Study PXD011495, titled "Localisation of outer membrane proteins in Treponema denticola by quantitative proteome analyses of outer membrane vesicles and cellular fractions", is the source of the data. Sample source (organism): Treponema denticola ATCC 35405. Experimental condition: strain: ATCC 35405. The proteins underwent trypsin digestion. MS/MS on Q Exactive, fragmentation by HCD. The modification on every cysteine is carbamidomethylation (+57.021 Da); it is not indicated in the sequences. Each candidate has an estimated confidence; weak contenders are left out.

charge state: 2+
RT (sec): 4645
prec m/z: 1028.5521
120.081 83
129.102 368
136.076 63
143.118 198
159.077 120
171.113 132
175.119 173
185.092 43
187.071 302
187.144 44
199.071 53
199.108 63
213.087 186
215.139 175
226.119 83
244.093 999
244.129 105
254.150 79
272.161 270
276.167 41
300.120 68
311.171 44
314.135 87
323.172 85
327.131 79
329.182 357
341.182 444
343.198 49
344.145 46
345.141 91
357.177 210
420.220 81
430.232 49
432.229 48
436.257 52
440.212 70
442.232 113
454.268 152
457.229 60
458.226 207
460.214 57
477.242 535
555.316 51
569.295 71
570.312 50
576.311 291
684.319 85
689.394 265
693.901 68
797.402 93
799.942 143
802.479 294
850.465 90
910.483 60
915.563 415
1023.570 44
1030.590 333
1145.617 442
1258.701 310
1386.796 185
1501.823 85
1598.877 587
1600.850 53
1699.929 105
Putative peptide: DAGITPDKIDDILLVGGSTR
Reliability: 0.99
Elemental formula: C88H150N24O32
Calculated mass: 2055.0848 Da
Precursor error: +2.4 ppm
Protein's organism: Treponema denticola
Annotated peaks: int(GI-28) at 143.118, a2 at 159.077, int(GI) at 171.113, y1 at 175.119, int(PD-28) at 185.092, b2 at 187.071, int(IT-28) at 187.144, int(TP) at 199.108, int(PD) at 213.087, int(IT) at 215.139, b3 at 244.093, int(DK) at 244.129, int(GIT-18) at 254.150, int(GIT) at 272.161, y2 at 276.167, int(TPD) at 314.135, a4 at 329.182, int(PDK) at 341.182, int(AGIT) at 343.198, int(IDD) at 344.145, b4 at 357.177, y4 at 420.220, a5 at 430.232, b5-18 at 440.212, int(TPDK) at 442.232, int(PDKI) at 454.268, int(IDDI) at 457.229, b5 at 458.226, y5-17 at 460.214, y5 at 477.242, int(PDKID) at 569.295, y6 at 576.311, int(PDKIDD) at 684.319, y7 at 689.394, y13(2+) at 693.901, y15(2+) at 799.942, y8 at 802.479, y16(2+) at 850.465, y9 at 915.563, y10 at 1030.590, y11 at 1145.617, y12 at 1258.701, y13 at 1386.796, y14 at 1501.823, y15 at 1598.877, y16 at 1699.929